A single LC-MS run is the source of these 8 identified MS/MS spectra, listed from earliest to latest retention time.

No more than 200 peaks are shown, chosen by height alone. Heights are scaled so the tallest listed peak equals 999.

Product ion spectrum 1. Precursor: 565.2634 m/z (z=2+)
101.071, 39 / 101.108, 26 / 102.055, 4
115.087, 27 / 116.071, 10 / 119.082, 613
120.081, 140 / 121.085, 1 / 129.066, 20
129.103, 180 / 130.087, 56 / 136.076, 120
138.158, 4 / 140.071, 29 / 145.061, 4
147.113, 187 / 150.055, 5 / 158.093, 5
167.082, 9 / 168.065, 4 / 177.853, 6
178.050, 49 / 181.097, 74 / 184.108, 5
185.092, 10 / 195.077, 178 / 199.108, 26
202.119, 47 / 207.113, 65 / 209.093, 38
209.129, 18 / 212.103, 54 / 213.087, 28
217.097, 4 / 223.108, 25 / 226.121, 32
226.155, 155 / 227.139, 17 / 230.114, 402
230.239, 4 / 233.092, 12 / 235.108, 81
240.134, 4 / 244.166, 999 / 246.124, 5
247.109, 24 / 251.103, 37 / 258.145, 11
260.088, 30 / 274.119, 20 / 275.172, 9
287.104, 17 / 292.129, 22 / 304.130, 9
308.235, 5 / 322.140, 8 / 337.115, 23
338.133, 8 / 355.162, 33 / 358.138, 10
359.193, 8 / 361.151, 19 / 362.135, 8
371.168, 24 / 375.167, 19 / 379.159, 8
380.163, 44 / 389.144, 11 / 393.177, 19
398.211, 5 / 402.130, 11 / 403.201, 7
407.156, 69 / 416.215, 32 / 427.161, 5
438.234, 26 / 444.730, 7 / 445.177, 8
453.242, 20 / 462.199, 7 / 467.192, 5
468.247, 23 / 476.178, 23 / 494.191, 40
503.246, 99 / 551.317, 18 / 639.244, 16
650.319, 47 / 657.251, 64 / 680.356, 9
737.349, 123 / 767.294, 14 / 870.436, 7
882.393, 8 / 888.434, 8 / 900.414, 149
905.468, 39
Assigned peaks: immonium Q = 101.071, immonium K = 101.108, immonium F = 120.081, immonium F isotope = 121.085, y1-H2O = 129.103, y1-NH3 = 130.087, immonium Y = 136.076, internal SG = 145.061, y1 = 147.113, a2 = 202.119, internal SF-CO = 207.113, b2-H2O = 212.103, b2-NH3 = 213.087, internal SF-H2O = 217.097, internal YS-CO = 223.108, y2-H2O = 226.155, y2-NH3 = 227.139, b2 = 230.114, internal YS-H2O = 233.092, internal SF = 235.108, y2 = 244.166, internal YS = 251.103, internal SGD = 260.088, internal QY = 292.129, internal SFS-H2O = 304.130, internal SFS = 322.140, y3 = 359.193, b3-H2O = 375.167, b3 = 393.177, internal FSGD = 407.156, y4 = 416.215, b4-H2O = 462.199, y5 = 503.246, y6 = 650.319, y7 = 737.349, y8-H2O = 882.393, y8 = 900.414
Call: TQYSFSGDPK
Conf.: 99%
Calculated monoisotopic mass: 1128.5088 Da
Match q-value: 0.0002
Observed mass: 1128.512 Da

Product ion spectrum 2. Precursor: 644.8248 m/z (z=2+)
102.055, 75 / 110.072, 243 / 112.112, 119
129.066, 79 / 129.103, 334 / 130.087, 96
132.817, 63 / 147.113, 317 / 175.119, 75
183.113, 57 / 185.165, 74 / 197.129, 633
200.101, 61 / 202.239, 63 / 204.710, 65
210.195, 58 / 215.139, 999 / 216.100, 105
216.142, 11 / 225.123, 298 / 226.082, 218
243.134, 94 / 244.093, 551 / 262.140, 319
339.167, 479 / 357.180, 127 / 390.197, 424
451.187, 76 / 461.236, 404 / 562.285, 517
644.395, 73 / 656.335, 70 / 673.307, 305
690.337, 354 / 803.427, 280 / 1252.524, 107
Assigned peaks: a1 = 102.055, internal AG = 129.066, y1-H2O = 129.103, y1-NH3 = 130.087, y1 = 147.113, internal AGA = 200.101, a2 = 215.139, internal NE-CO = 216.100, a2 isotope = 216.142, b2-H2O = 225.123, internal NE-H2O = 226.082, b2 = 243.134, internal NE = 244.093, y2 = 262.140, b3-H2O = 339.167, b3 = 357.180, y4 = 390.197, y5 = 461.236, y6 = 562.285, y7-NH3 = 673.307, y7 = 690.337, y8 = 803.427
Call: ELNELQTAGADK
Conf.: 99%
Calculated monoisotopic mass: 1287.6307 Da
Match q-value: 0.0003
Observed mass: 1287.635 Da

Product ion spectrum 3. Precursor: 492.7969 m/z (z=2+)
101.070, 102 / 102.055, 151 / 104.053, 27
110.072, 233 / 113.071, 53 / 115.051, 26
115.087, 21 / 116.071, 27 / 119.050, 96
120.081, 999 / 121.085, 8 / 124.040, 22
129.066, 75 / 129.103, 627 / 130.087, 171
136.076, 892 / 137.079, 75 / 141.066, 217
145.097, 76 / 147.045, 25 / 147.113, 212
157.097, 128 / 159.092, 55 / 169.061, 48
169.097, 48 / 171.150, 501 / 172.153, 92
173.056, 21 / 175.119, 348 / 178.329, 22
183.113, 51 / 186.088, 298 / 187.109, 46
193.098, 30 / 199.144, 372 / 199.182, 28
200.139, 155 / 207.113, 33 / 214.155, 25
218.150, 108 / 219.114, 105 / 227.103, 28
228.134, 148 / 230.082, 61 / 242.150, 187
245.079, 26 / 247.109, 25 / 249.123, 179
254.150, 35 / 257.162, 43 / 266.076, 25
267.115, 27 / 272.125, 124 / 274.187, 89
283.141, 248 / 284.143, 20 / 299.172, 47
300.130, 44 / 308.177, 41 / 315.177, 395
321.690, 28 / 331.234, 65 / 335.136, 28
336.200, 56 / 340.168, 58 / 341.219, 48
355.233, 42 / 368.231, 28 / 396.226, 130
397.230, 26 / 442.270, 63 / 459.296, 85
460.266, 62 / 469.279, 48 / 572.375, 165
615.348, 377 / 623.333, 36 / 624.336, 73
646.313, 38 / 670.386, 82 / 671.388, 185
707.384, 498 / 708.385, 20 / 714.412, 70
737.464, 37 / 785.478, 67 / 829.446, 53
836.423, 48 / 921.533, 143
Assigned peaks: immonium Q = 101.070, y1-H2O = 129.103, y1-NH3 = 130.087, y1 = 147.113, b2-NH3 = 169.061, b2 = 186.088, y2-H2O = 200.139, y2 = 218.150, b3 = 300.130, y3 = 331.234, y4-NH3 = 442.270, y4 = 459.296, y5 = 572.375
Call: NANIIQIAK
Conf.: 90%
Calculated monoisotopic mass: 983.5764 Da
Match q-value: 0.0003
Observed mass: 983.579 Da

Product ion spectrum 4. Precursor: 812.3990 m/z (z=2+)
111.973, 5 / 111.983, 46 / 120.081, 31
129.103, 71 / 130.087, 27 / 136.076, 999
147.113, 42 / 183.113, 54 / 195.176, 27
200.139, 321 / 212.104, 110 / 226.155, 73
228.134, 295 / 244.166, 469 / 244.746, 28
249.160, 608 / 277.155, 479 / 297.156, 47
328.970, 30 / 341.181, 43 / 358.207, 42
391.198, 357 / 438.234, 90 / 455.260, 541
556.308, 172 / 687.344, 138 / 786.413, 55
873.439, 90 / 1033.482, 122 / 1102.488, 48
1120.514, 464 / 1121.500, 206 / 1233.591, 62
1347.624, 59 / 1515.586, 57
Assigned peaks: y1-H2O = 129.103, y1-NH3 = 130.087, immonium Y = 136.076, y1 = 147.113, internal LN-CO = 200.139, internal PN = 212.104, y2-H2O = 226.155, internal LN = 228.134, y2 = 244.166, a2 = 249.160, b2 = 277.155, y3-NH3 = 341.181, y3 = 358.207, b3 = 391.198, y4-NH3 = 438.234, y4 = 455.260, y5 = 556.308, y6 = 687.344, y7 = 786.413, y8 = 873.439, y9 = 1033.482, y10-H2O = 1102.488, y10 = 1120.514, y11 = 1233.591, y12 = 1347.624
Call: YLNISC(cam)SVMTPNPK
Conf.: 99%
Calculated monoisotopic mass: 1622.7796 Da
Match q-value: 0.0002
Observed mass: 1622.783 Da

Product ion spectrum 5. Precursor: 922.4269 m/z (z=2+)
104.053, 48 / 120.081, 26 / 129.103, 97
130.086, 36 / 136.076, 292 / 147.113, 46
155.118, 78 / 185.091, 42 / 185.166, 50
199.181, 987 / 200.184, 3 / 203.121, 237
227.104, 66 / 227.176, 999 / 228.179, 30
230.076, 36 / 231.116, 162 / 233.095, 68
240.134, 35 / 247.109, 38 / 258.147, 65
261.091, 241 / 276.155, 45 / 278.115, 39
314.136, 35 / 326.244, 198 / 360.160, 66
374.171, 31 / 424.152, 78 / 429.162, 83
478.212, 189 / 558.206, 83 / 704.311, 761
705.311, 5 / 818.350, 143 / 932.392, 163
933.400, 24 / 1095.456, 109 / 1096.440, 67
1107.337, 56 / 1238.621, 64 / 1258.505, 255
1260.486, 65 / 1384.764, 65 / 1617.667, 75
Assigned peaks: immonium M = 104.053, y1-H2O = 129.103, y1-NH3 = 130.086, immonium Y = 136.076, y1 = 147.113, a2 = 199.181, a2 isotope = 200.184, internal VM-CO = 203.121, internal PE = 227.104, b2 = 227.176, b2 isotope = 228.179, internal VM = 231.116, internal ME-CO = 233.095, y2-H2O = 258.147, internal ME = 261.091, y2 = 276.155, internal YN = 278.115, internal PES = 314.136, b3 = 326.244, internal VME = 360.160, internal MEY = 424.152, internal PESD = 429.162, y4 = 478.212, internal PESDE = 558.206, y6 = 704.311, y6 isotope = 705.311, y7 = 818.350, y8 = 932.392, y8 isotope = 933.400, y9 = 1095.456, y13 = 1617.667
Call: LIVMEYYNNPESDEK
Conf.: 99%
Calculated monoisotopic mass: 1842.8346 Da
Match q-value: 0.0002
Observed mass: 1842.839 Da

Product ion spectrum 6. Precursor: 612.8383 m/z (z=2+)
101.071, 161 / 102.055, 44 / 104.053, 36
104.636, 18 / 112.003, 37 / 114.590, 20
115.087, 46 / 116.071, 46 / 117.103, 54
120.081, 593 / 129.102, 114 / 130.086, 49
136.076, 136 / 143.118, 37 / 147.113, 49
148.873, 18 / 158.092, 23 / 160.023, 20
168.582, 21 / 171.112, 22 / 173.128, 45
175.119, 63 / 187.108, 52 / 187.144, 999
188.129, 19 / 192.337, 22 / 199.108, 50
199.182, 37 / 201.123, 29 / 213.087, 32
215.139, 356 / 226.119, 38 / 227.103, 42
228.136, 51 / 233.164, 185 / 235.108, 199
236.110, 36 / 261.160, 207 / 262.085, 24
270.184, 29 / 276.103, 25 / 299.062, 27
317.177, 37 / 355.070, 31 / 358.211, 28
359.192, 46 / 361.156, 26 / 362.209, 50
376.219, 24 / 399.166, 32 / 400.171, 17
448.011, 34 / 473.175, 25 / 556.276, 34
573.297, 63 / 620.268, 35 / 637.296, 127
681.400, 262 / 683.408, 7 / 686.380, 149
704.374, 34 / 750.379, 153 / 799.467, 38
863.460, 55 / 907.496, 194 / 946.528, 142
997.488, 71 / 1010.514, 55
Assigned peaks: immonium Q = 101.071, immonium M = 104.053, immonium F = 120.081, y1-H2O = 129.102, y1-NH3 = 130.086, y1 = 147.113, a2 = 187.144, b2 = 215.139, internal LN = 228.136, internal LF-CO = 233.164, internal LF = 261.160, internal NM(ox) = 262.085, internal M(ox)Q = 276.103, y3-H2O = 358.211, y3-NH3 = 359.192, b3 = 362.209, y3 = 376.219, y5-CH4SO = 573.297, y5-NH3 = 620.268, y5 = 637.296, y6-CH4SO = 686.380, y6 = 750.379, y7-CH4SO = 799.467, y7 = 863.460, y8-CH4SO = 946.528
Call: TLFLLNM(ox)QTK
Conf.: 99%
Calculated monoisotopic mass: 1223.6584 Da
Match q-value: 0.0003
Observed mass: 1223.662 Da

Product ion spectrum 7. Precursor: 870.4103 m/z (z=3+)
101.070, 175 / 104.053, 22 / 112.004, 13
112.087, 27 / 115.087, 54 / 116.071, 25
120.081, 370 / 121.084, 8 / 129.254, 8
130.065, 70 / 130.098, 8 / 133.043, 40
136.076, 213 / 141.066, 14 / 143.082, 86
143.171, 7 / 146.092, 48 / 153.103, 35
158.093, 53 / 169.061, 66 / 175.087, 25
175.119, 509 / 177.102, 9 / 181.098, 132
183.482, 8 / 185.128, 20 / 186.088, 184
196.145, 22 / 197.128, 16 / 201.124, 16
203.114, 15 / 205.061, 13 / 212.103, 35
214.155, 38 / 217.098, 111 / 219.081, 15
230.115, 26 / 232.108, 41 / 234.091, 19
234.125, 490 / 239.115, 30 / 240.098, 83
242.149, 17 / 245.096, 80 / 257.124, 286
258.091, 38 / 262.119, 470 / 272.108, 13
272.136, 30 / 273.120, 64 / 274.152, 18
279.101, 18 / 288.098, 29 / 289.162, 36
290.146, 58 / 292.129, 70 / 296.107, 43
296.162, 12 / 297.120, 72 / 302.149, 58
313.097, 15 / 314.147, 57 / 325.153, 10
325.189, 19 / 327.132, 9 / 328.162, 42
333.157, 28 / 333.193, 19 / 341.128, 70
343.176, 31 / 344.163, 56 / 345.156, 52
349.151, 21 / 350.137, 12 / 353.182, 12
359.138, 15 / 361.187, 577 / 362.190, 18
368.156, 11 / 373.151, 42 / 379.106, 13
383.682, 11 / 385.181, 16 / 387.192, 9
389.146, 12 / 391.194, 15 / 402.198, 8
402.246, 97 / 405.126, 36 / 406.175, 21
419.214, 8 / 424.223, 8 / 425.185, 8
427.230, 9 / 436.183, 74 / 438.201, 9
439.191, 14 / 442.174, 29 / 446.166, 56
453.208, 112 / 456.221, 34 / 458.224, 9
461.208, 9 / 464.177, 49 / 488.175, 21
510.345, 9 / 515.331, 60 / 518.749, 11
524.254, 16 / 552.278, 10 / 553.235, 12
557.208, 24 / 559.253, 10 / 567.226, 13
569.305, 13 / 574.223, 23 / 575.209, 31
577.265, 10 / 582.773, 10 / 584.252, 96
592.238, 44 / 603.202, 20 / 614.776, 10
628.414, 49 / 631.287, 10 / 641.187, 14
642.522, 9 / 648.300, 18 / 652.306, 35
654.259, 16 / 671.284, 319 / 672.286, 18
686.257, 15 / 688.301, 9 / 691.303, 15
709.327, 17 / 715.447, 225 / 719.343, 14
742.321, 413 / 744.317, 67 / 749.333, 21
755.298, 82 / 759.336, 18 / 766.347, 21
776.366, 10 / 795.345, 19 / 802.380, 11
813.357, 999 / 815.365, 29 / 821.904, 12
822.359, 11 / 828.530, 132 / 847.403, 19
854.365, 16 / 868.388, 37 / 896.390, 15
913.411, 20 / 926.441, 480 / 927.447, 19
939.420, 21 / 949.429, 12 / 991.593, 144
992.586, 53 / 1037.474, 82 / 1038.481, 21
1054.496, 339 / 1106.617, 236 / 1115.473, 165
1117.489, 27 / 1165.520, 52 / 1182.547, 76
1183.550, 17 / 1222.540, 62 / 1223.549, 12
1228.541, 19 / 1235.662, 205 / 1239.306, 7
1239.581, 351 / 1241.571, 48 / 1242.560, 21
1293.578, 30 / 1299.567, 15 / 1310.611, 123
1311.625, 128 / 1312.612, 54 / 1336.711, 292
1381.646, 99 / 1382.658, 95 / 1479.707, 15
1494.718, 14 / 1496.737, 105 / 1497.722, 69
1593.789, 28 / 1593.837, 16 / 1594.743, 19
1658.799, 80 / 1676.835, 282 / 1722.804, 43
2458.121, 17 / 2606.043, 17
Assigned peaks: immonium Q = 101.070, immonium M = 104.053, immonium R-NH3 = 112.087, internal AA-CO = 115.087, immonium F = 120.081, immonium F isotope = 121.084, immonium Y = 136.076, internal AA = 143.082, y1-NH3 = 158.093, y1 = 175.119, internal IA = 185.128, internal QG = 186.088, internal AAS-H2O = 212.103, internal QI-CO = 214.155, internal SM = 219.081, internal AAS = 230.115, a2 = 234.125, internal QI = 242.149, b2-NH3 = 245.096, internal QQ = 257.124, b2 = 262.119, y2-H2O = 272.136, y2-NH3 = 273.120, y2 = 290.146, internal YQ = 292.129, internal GQQ = 314.147, internal AAGQ = 328.162, a3 = 333.193, b3-H2O = 343.176, b3-NH3 = 344.163, internal YQG = 349.151, internal FSD = 350.137, b3 = 361.187, b3 isotope = 362.190, internal AGQQ = 385.181, internal YQGG = 406.175, internal GQQI = 427.230, y3-NH3 = 436.183, y3 = 453.208, y9-H2O++ = 518.749, b4 = 524.254, y4-NH3 = 567.226, y10-H2O++ = 582.773, y4 = 584.252, b5 = 652.306, y5-NH3 = 654.259, y5 = 671.284, y5 isotope = 672.286, b6 = 709.327, y6 = 742.321, b7-NH3 = 749.333, b7 = 766.347, y7-H2O = 795.345, y7 = 813.357, b8-NH3 = 896.390, b8 = 913.411, y8 = 926.441, y8 isotope = 927.447, y9-NH3 = 1037.474, y9-NH3 isotope = 1038.481, y9 = 1054.496, b10 = 1115.473, y10-NH3 = 1165.520, y10 = 1182.547, y10 isotope = 1183.550, y11-NH3 = 1222.540, y11-NH3 isotope = 1223.549, y11 = 1239.581, y12-NH3 = 1293.578, y12 = 1310.611, y12 isotope = 1311.625, y13 = 1381.646, y13 isotope = 1382.658, y14 = 1494.718
Call: NFVYQGGFSDIAAGQQIAASMYDR
Conf.: 99%
Calculated monoisotopic mass: 2608.2016 Da
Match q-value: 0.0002
Observed mass: 2608.209 Da
Likely also present: M(ox)PC(cam)TEDYLSLILNR [z=2] - y2 = 289.162, y3 = 402.246, b3 = 405.126, y4 = 515.331, y5 = 628.414, y6 = 715.447, y7 = 828.530, y8 = 991.593, y9 = 1106.617, y10 = 1235.662, y11 = 1336.711, y12 = 1496.737, y13 = 1593.789

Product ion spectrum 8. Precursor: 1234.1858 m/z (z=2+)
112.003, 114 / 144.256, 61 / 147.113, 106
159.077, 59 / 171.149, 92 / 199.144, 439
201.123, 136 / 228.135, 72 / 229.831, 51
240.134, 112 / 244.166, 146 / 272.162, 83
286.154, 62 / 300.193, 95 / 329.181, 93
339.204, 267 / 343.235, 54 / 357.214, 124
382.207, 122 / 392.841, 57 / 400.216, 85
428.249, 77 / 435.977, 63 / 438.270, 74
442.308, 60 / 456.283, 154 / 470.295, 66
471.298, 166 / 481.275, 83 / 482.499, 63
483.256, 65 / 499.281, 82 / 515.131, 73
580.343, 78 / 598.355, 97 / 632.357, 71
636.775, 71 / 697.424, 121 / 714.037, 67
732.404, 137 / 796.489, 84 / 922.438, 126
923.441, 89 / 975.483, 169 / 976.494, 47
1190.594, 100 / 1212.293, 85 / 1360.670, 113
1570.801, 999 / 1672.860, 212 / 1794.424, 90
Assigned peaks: y1 = 147.113, internal TG = 159.077, a2 = 171.149, b2 = 199.144, internal VT = 201.123, internal LN = 228.135, internal TGI = 272.162, y3-NH3 = 300.193, internal NTL = 329.181, internal VVTG = 357.214, internal PLGN = 382.207, y4-NH3 = 428.249, b5-H2O = 438.270, b5 = 456.283, internal PLGNT = 483.256, b8 = 697.424, y6 = 732.404, b9 = 796.489, y8 = 975.483, y8 isotope = 976.494, y12 = 1360.670, y14 = 1570.801
Call: VVVTGIGAVTPLGNTLNETWQGIK
Conf.: 90%
Calculated monoisotopic mass: 2466.3482 Da
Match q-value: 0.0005
Observed mass: 2466.357 Da

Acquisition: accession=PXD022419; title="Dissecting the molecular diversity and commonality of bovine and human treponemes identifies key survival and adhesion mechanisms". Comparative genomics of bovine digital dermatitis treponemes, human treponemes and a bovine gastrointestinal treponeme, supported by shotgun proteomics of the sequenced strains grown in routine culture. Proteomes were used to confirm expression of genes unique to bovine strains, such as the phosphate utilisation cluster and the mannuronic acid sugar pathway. The proteins were cleaved with trypsin. Instrument = Q Exactive.